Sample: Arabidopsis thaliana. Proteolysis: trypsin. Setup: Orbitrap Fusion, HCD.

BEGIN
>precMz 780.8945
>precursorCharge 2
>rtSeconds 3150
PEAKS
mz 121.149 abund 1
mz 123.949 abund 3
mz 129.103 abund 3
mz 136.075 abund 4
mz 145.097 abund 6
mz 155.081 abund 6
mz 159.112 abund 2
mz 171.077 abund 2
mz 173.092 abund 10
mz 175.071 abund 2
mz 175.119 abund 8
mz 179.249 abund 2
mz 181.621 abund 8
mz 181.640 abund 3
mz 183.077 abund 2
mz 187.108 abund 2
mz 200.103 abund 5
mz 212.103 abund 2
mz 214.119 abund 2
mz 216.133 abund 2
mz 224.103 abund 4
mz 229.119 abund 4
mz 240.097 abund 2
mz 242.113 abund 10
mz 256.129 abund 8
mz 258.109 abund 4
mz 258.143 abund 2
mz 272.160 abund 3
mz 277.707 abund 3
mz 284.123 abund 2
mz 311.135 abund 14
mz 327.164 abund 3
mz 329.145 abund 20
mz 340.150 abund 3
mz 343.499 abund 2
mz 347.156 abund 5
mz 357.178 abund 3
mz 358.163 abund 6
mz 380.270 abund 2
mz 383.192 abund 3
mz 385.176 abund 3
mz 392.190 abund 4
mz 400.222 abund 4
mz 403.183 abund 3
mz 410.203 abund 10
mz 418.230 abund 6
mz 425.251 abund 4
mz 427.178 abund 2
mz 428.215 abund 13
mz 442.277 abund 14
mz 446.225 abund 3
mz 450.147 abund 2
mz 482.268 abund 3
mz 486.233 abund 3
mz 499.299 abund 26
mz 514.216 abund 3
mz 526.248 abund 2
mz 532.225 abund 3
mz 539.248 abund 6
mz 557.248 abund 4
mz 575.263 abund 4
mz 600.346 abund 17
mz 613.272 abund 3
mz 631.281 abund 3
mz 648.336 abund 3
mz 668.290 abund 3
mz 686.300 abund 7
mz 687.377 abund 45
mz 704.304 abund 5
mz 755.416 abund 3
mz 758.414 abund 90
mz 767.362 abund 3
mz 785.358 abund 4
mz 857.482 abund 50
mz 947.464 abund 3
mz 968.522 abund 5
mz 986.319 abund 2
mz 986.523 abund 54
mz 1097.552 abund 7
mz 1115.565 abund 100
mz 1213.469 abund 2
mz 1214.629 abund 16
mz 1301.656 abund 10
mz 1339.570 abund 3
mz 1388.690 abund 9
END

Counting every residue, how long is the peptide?
Residue count: 16.

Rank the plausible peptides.
ATSSVEEVASTGPGIR
Match probability: 99%

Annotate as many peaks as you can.
ion	m/z
y1	175.12
y4	442.28
y5	499.30
y6	600.35
y7	687.38
y8	758.41
y9	857.48
y10	986.52
y11	1115.57
y12	1214.63
y13	1301.66
y14	1388.69
b2	173.09
b4	347.16
b5	446.23
b6	575.26
b7	704.30
y4-NH3	425.25
y5-NH3	482.27
y10-H2O	968.52
y11-H2O	1097.55
b2-H2O	155.08
b3-H2O	242.11
b4-H2O	329.15
b5-H2O	428.22
b7-H2O	686.30
b8-H2O	785.36
a2	145.10
a5	418.23
internal SV-CO	159.11
internal SS	175.07
internal SV	187.11
internal GPG	212.10
internal VE	229.12
internal TGP	256.13
internal VAS	258.14
internal VEE-H2O	340.15
internal VEE	358.16
internal SSVE	403.18